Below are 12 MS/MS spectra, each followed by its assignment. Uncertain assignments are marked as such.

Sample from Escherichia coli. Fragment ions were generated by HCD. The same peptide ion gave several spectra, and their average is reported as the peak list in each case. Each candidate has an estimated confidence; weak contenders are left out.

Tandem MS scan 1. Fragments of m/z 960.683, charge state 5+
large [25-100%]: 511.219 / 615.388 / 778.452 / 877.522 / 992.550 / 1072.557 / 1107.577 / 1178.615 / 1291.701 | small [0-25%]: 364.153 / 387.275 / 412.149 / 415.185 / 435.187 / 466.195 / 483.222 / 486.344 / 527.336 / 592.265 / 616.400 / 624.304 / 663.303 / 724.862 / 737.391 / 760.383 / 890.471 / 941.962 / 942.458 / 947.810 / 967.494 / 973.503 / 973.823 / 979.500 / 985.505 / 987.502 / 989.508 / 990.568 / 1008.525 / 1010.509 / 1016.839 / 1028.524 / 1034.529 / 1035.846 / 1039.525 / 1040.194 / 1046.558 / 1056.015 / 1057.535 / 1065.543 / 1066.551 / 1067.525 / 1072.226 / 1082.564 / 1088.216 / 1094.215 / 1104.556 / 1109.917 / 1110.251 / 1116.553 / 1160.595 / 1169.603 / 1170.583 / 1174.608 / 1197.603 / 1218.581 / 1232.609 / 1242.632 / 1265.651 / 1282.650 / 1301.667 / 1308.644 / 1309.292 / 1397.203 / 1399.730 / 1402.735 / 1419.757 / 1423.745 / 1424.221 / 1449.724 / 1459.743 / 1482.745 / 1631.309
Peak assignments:
1178.62: y10
778.45: y6
1107.58: y9
1291.70: y11
992.55: y8
615.39: y5
877.52: y7
486.34: y4
387.28: y3
364.15: internal-SFE
663.30: b6
592.27: b5
1160.60: y10-H2O
616.40: y5 M+1
435.19: internal-SFEA
1419.76: y12
1174.61: y30³⁺
1402.74: y12-NH3
1056.02: b18²⁺
1631.31: b29-H2O²⁺
890.47: y16²⁺
1040.19: y27³⁺
415.19: internal-LADD
1282.65: b22²⁺
Putative peptide: DISFEAPNAPHVFQKDWQPEVKLDLDTASTQLADDVYEVVLR
Confidence in the match: fairly high, 90%
Also possible: none

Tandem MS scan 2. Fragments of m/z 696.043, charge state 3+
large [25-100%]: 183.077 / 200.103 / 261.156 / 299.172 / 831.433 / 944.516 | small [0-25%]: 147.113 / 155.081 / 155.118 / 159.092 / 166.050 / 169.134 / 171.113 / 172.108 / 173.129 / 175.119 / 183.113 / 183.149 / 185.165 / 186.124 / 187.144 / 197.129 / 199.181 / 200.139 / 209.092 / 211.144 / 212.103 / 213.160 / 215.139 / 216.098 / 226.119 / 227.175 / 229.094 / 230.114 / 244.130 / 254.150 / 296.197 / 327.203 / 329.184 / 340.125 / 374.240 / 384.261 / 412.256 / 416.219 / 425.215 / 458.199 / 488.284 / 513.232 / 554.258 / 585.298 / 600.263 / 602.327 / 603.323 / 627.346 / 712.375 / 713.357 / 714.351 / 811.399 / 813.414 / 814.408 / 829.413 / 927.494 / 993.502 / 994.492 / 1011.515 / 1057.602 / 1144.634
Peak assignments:
200.10: b2
831.43: y7
299.17: b3
944.52: y8
261.16: y2
183.08: b2-NH3
602.33: y5
713.36: y6-NH3
147.11: y1
1144.63: y10
488.28: y4
185.17: internal-VI-CO
1011.52: b10-H2O
230.11: internal-TQ
215.14: internal-IT
603.32: y5 M+1
213.16: internal-VI
187.14: internal-IT-CO
412.26: b4
244.13: y2-NH3
216.10: internal-NT
814.41: y7-NH3
714.35: y6-NH3 M+1
1057.60: y9
458.20: internal-TQNN
811.40: b8-H2O
829.41: b8
374.24: y3
229.09: internal-NN
927.49: y8-NH3
199.18: internal-LI-CO
197.13: internal-IT-H2O
212.10: internal-TQ-H2O
585.30: y5-NH3
627.35: b6
329.18: internal-INT
416.22: y7²⁺
327.20: internal-VIN
227.18: internal-LI
384.26: a4
172.11: a2
Putative peptide: AQVINTN[+0.9840]SLSLITQNNINK
Confidence in the match: fairly high, 85%
Also possible: AQVIN[+0.9840]TNSLSLITQNNINK (very low, 15%)

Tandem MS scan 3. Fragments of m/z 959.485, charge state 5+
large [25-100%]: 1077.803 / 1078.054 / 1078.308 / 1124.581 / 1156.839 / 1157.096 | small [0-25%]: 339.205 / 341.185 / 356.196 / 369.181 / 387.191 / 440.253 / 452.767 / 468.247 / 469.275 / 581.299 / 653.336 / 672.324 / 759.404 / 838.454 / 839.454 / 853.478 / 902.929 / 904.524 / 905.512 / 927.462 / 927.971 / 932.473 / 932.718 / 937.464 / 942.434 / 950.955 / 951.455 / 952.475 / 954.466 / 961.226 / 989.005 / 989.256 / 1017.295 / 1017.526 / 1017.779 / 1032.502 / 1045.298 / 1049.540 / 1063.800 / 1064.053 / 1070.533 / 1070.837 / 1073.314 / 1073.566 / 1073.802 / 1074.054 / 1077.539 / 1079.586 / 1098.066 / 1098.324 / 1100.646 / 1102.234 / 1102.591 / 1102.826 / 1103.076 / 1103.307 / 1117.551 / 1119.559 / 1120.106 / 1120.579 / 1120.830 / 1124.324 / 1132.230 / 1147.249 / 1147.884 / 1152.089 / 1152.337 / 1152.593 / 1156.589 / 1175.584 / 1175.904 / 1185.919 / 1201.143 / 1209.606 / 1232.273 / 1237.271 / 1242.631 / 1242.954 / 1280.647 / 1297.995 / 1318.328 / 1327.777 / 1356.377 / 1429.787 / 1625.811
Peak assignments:
369.18: b4-H2O
1242.95: y35³⁺
1100.65: y10
468.25: b5-H2O
1280.65: y36³⁺
387.19: b4
904.52: y8
905.51: y8 M+1
1318.33: y37³⁺
452.77: y8²⁺
1147.25: y32³⁺
1327.78: y12
581.30: y5
932.47: b19²⁺
Putative peptide: AVESVGGQLLITADHGN[+0.9840]AEQMRDPATGQAHTAHTNLPVPLIYVGDK
Confidence in the match: very low, 30%
Also possible: AVESVGGQLLITADHGNAEQMRDPATGQAHTAHTN[+0.9840]LPVPLIYVGDK (very low, 25%)

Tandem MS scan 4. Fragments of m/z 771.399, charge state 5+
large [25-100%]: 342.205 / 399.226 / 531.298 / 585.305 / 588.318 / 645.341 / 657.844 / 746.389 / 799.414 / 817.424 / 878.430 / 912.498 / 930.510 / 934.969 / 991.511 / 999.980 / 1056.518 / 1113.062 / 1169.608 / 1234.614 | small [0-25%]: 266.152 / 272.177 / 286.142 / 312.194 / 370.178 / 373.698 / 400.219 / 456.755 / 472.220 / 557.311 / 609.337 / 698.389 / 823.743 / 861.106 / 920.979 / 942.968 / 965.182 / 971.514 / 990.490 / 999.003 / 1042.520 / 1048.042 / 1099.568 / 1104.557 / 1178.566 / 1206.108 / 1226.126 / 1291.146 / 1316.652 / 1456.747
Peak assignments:
645.34: y7
746.39: y8
817.42: y9
930.51: y10
912.50: y10-H2O
588.32: y6
799.41: y9-H2O
399.23: b4
585.31: b5
531.30: y5
342.21: b3
472.22: internal-GWID
971.51: y28³⁺
557.31: a5
698.39: b6
823.74: b22³⁺
1456.75: y28²⁺
373.70: y8²⁺
456.76: y10-H2O²⁺
266.15: y5²⁺
Putative peptide: DLIGWIDQPSVELSNALMHHPDIN[+0.9840]LILATGGPGMVK
Confidence in the match: low, 45%
Also possible: DLIGWIDQPSVELSN[+0.9840]ALMHHPDINLILATGGPGMVK (low, 40%)

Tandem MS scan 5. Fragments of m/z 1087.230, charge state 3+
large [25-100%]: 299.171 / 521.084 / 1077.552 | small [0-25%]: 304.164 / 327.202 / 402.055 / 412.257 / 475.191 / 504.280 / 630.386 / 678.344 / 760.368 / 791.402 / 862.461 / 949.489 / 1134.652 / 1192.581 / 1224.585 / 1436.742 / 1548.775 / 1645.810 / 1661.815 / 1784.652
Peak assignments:
299.17: b3
1077.55: y10
1192.58: y11
412.26: b4
949.49: y9
1645.81: y15-NH3
678.34: y6
1548.78: y14
304.16: y2
327.20: internal-VIN
504.28: y4
862.46: y8
Putative peptide: AQVINTNSLSLITQNNIN[+0.9840]KN[+0.9840]QSALSSSIER
Confidence in the match: very low, 25%
Also possible: AQVIN[+0.9840]TNSLSLITQNNINKN[+0.9840]QSALSSSIER (very low, 15%); AQVINTNSLSLITQN[+0.9840]NINKN[+0.9840]QSALSSSIER (very low, 15%); AQVINTN[+0.9840]SLSLITQNNINKN[+0.9840]QSALSSSIER (very low, 15%)

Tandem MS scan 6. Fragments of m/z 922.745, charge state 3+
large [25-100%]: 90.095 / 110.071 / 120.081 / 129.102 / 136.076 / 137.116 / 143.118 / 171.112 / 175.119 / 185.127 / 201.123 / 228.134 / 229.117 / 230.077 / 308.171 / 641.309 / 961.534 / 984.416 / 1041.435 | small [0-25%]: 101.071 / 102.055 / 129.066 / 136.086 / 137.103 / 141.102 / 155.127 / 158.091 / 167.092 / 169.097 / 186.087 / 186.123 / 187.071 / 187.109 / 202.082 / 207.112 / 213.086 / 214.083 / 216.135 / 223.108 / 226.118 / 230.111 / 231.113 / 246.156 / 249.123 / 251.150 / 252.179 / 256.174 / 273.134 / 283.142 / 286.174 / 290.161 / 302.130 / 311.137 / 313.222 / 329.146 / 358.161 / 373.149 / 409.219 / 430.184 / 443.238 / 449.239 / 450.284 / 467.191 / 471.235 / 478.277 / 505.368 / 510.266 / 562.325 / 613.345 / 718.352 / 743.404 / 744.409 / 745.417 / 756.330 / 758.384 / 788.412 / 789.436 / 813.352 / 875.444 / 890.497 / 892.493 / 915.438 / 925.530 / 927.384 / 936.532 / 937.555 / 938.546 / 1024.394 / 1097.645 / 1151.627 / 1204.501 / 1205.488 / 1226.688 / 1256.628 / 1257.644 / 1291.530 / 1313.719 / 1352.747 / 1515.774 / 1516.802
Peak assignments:
110.07: imm. H
1041.44: y10
641.31: y5
136.08: imm. Y
143.12: a2
230.08: internal-GN[+0.9840]G
228.13: b3
175.12: y1
120.08: imm. F
171.11: b2
308.17: internal-GLH
984.42: y9
478.28: b5
1204.50: y11
813.35: y7
450.28: a5
510.27: y4
102.06: imm. E
788.41: b7
1205.49: y11 M+1
1291.53: y12
246.16: y2
927.38: y8
409.22: y3
756.33: y6
471.24: internal-GLHY
158.09: y1-NH3
875.44: b8
467.19: internal-MTYA
Putative peptide: AVGLHYFSKGN[+0.9840]GENSYGGNGDMTYAR
Confidence in the match: medium, 80%
Also possible: AVGLHYFSKGNGEN[+0.9840]SYGGNGDMTYAR (very low, 20%)

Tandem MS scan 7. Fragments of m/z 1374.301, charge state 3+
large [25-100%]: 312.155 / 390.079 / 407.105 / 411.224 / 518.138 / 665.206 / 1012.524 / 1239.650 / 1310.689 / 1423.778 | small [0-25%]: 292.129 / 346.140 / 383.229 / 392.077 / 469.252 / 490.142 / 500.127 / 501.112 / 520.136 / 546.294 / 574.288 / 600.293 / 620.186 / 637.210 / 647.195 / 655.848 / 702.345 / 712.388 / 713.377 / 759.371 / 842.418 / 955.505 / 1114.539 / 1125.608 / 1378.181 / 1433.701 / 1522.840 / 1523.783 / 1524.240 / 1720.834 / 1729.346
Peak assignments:
518.14: b4
665.21: b5
1012.52: y9
390.08: b3
312.16: internal-PVD
411.22: internal-PVDV
1310.69: y12
1239.65: y11
1423.78: y13
469.25: y4
713.38: y6
842.42: y7
1125.61: y10
600.29: y5
702.35: internal-PVDVYQ
574.29: internal-PVDVY
490.14: a4
637.21: a5
1522.84: y14
1378.18: y27²⁺
955.51: y8
712.39: y13²⁺
500.13: b4-H2O
1433.70: y28-NH3²⁺
655.85: y12²⁺
647.20: b5-H2O
501.11: b4-NH3
292.13: internal-YQ
Putative peptide: C[+39.9949]MDQFPVDVYQGGAGTSVNMNTNEVLANIGLELMGHQK
Confidence in the match: fairly high, 90%
Also possible: none

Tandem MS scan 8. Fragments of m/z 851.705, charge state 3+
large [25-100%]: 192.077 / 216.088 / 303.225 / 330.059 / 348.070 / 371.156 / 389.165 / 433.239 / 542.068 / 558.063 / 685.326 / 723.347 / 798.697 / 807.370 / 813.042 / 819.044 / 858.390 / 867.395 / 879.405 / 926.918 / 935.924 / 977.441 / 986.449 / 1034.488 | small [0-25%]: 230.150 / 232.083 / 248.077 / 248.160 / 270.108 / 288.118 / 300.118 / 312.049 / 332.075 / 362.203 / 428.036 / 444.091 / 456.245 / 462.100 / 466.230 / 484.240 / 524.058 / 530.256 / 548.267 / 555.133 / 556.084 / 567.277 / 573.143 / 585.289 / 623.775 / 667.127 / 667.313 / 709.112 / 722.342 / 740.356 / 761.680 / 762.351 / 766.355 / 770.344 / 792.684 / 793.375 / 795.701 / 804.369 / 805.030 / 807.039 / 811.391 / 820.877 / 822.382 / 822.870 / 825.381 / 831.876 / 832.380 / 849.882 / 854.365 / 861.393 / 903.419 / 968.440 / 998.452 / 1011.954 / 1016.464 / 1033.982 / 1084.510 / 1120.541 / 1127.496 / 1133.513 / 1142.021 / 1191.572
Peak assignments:
819.04: prec-H3PO4³⁺
433.24: y5
977.44: y19-H3PO4²⁺
926.92: y18-H3PO4²⁺
371.16: b4-H2O
858.39: y17-H3PO4²⁺
685.33: y7
389.17: b4
1034.49: y20-H3PO4²⁺ M+1
879.41: y9
484.24: b5-H2O
1016.46: y10
270.11: b3-H2O
548.27: y6
822.87: y16-H3PO4²⁺
1142.02: y22-H3PO4²⁺
998.45: y10-H2O
1011.95: b19-H3PO4²⁺
1084.51: y21-H3PO4²⁺
667.31: y7-H2O
1033.98: y20-H3PO4²⁺
722.34: b7-H2O
740.36: b7
1127.50: y11-H2O
362.20: y4
822.38: y8
793.38: b8-H2O
230.15: y2-H2O
804.37: y8-H2O
861.39: y9-H2O
585.29: b6-H2O
811.39: b8
530.26: y6-H2O
288.12: b3
248.16: y2
Putative peptide: ATDTLTHAT[+79.9663]AHAHEHGHHDAGGTK
Confidence in the match: fairly high, 95%
Also possible: ATDTLT[+79.9663]HATAHAHEHGHHDAGGTK (very low, 5%)

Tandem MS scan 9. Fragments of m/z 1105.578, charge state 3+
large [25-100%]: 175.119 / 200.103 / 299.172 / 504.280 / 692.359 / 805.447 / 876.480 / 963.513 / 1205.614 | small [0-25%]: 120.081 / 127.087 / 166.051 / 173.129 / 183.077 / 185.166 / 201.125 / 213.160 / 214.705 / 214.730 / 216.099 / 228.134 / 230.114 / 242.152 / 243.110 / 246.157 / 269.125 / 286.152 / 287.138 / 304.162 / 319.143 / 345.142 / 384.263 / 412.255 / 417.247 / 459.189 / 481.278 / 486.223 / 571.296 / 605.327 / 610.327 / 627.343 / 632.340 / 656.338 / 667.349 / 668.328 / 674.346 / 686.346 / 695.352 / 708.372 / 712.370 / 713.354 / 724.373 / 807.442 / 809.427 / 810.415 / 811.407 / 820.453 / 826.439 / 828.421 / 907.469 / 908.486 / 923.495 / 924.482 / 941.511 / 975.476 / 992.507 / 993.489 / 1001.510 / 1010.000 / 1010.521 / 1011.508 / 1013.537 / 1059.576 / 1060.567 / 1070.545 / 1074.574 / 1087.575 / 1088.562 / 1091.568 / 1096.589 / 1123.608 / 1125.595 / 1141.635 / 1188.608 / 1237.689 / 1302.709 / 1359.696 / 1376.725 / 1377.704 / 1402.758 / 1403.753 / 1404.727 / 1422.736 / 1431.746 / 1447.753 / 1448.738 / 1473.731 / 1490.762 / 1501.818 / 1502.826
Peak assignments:
200.10: b2
299.17: b3
692.36: y6
963.51: y9
1205.61: y11
805.45: y7
175.12: y1
504.28: y4
876.48: y8
605.33: y5
304.16: y2
1091.57: y10
183.08: b2-NH3
412.26: b4
417.25: y3
1010.52: b10-H2O
228.13: internal-QV
230.11: internal-TQ
1123.61: b11-H2O
286.15: y2-H2O
627.34: b6
1011.51: b10-NH3
216.10: internal-NT
674.35: y6-H2O
924.48: b9-NH3
384.26: a4
243.11: internal-QN
459.19: internal-TQNN[+0.9840]
828.42: b8
810.42: b8-H2O
1237.69: b12-NH3
923.50: b9-H2O
201.13: internal-SL
185.17: internal-VI-CO
213.16: internal-VI
610.33: b6-NH3
941.51: b9
287.14: y2-NH3
173.13: internal-SL-CO
1141.64: b11
Putative peptide: AQVINTNSLSLITQNN[+0.9840]INK[+42.0106]NQSALSTSIER
Confidence in the match: high, 99%
Also possible: none

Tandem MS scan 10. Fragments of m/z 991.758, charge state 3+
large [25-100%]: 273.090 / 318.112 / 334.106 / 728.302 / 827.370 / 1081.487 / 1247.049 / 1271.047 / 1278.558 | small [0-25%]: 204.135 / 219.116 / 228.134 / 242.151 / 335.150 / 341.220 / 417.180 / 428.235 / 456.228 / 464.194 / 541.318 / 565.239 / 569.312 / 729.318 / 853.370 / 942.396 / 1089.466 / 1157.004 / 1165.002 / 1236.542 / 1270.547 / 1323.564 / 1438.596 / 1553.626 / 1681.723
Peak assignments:
334.11: b3
1271.05: y21²⁺
728.30: y5
827.37: y6
942.40: y7
1323.56: y10
1089.47: y8
565.24: y4
1553.63: y12
335.15: y2
729.32: y5 M+1
1236.54: y9
456.23: internal-PMGGL
341.22: internal-GGLL
1438.60: y11
569.31: internal-PMGGLL
1157.00: y19²⁺
228.13: internal-GGL
1681.72: y13
464.19: y3
Putative peptide: DAM[+15.9949]VPMGGLLC[+57.0215]MKDN[+0.9840]SFFDVYTEC[+57.0215]R
Confidence in the match: low, 55%
Also possible: DAMVPM[+15.9949]GGLLC[+57.0215]MKDN[+0.9840]SFFDVYTEC[+57.0215]R (very low, 30%); DAMVPMGGLLC[+57.0215]M[+15.9949]KDN[+0.9840]SFFDVYTEC[+57.0215]R (very low, 15%)

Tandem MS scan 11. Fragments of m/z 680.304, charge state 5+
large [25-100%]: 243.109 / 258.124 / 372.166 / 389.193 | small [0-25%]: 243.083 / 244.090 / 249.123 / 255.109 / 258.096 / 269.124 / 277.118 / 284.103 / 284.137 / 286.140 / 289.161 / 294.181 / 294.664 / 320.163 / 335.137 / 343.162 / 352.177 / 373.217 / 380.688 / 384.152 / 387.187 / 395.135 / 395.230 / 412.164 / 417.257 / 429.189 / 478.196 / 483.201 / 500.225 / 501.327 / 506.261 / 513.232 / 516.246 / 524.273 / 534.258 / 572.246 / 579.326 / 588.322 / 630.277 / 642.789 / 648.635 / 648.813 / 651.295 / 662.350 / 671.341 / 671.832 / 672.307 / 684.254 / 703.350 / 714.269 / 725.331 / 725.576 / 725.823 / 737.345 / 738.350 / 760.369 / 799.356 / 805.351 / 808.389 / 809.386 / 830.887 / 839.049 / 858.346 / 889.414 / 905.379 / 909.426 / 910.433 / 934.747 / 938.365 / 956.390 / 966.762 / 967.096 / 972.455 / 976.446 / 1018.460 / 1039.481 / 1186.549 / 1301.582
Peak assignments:
258.12: b2
243.11: internal-NQ
372.17: b3
384.15: internal-PGNN[+0.9840]
651.30: y14²⁺
588.32: y6
500.23: b4
760.37: y8
1301.58: y14
269.12: internal-PGN
294.66: y6²⁺
289.16: y3
380.69: y8²⁺
703.35: y7
972.46: y20²⁺
483.20: b4-NH3
830.89: y18²⁺
429.19: internal-WNQ
976.45: y10
648.64: y20³⁺
839.05: y25³⁺
284.14: internal-PW
417.26: y4
889.41: y9
352.18: y7²⁺
966.76: y29³⁺
244.09: internal-QD
Putative peptide: AWNQPGNN[+0.9840]GQDRDPWGSSKPGGNSEGN[+0.9840]GNKGGR
Confidence in the match: medium, 80%
Also possible: AWNQPGN[+0.9840]NGQDRDPWGSSKPGGNSEGN[+0.9840]GNKGGR (very low, 15%)

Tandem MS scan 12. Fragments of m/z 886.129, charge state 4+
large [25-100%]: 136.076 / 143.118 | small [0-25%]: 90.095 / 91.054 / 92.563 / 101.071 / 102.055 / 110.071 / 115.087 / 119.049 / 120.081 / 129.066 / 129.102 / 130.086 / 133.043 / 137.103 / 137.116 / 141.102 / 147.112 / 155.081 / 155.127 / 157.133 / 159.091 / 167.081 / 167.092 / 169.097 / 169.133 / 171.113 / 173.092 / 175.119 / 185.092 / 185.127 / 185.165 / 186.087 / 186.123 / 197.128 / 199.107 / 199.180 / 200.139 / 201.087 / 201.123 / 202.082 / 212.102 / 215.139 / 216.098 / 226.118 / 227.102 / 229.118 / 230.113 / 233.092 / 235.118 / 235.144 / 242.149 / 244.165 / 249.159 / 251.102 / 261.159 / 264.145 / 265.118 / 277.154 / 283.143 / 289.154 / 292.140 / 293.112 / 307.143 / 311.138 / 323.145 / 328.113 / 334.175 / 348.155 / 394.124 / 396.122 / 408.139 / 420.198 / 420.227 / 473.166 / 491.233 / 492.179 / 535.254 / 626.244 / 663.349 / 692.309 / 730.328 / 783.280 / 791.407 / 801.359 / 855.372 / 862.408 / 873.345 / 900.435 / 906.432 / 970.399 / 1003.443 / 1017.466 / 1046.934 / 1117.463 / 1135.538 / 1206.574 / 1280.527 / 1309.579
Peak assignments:
136.08: imm. Y
143.12: a2
129.10: y1-H2O
120.08: imm. F
110.07: imm. H
171.11: b2
307.14: y2
791.41: y7
283.14: internal-YF-CO
906.43: y8
535.25: y4
147.11: y1
101.07: imm. Q
420.23: y3
334.18: b3
1135.54: y10
328.11: internal-DPD
130.09: y1-NH3
663.35: y5
102.06: imm. E
1017.47: y9-NH3
235.12: internal-PH
201.12: internal-DL-CO
133.04: imm. C(cam)
173.09: internal-AT
293.11: internal-YE
394.12: internal-DYD
1206.57: y11
155.08: internal-AT-H2O
265.12: internal-YE-CO
230.11: internal-TQ
311.14: internal-YF
212.10: internal-TQ-H2O
783.28: internal-PDYDYE
408.14: internal-DYE
202.08: internal-SN
129.07: internal-GA
229.12: internal-DL
200.14: internal-AK
Putative peptide: AVYFPHQASNYDPDYDYEC[+57.0215]ATQDGAKDLC[+57.0215]K
Confidence in the match: fairly high, 90%
Also possible: none